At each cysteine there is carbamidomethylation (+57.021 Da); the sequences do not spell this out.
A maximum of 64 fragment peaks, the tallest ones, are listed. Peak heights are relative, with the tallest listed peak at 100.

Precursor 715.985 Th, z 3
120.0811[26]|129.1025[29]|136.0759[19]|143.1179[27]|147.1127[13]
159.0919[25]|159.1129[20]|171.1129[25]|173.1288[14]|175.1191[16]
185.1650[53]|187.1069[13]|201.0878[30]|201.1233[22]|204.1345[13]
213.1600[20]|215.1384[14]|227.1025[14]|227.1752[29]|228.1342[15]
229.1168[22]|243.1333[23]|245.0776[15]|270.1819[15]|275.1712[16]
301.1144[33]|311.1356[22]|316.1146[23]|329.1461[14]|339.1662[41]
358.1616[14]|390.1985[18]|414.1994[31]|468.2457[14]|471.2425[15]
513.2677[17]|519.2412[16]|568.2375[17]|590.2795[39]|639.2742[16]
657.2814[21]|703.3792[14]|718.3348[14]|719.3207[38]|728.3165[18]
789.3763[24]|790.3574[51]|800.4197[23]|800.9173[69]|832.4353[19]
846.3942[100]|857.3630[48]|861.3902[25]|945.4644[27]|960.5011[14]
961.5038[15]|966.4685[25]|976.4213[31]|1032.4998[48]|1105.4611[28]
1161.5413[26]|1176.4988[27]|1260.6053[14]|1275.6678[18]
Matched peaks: 790.36 is y8 | 857.36 is b9 | 590.28 is y6 | 719.32 is y7 | 976.42 is y10 | 201.09 is b2 | 129.10 is y1-H2O | 1105.46 is y11 | 1176.50 is y12 | 861.39 is y9 | 316.11 is internal AED | 311.14 is b3-H2O | 657.28 is b7 | 390.20 is y4 | 728.32 is b8 | 568.24 is b6-H2O | 519.24 is y5 | 275.17 is y3 | 639.27 is b7-H2O | 329.15 is b3 | 147.11 is y1 | 204.13 is y2 | 187.11 is y2-NH3
Proposed peptides:
* EAQADAAAEIAEDAAEAEDAGK, confident, 99%
Modified residues: none; Formula: C86H136N24O40; Intensity explained: 35%; Bonds covered: 17 of 21; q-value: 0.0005; Source protein: Suppressor protein STM1 (STM1, P39015); Position in protein: 122-143; Organism: Saccharomyces cerevisiae; Neutral mass: 2144.933 Da; Order taken from the database: E1-A2, A4-A7

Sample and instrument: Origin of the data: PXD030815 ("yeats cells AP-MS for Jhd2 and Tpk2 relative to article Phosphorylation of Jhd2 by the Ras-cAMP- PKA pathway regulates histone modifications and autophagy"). The sample material stems from Saccharomyces cerevisiae. Yeast grown in YPD to OD600 1.0; bead-beater lysis; anti-FLAG or IgG bead pull-down of tagged bait; on-bead reduction, alkylation, trypsin digestion; C18 desalting; nanoLC (PepMap C18, 70 min gradient) on Q Exactive HF, DDA; Proteome Discoverer search with phosphosites. Conditions of this sample: material: affinity-purified protein complexes from cell lysate; medium: YPD rich medium; time: grown to OD600 1.0; extract: anti-FLAG or IgG bead affinity purification, on-bead trypsin digest. Proteins were subjected to digestion with trypsin. For these measurements the instrument was Q Exactive HF and fragmentation was done by HCD.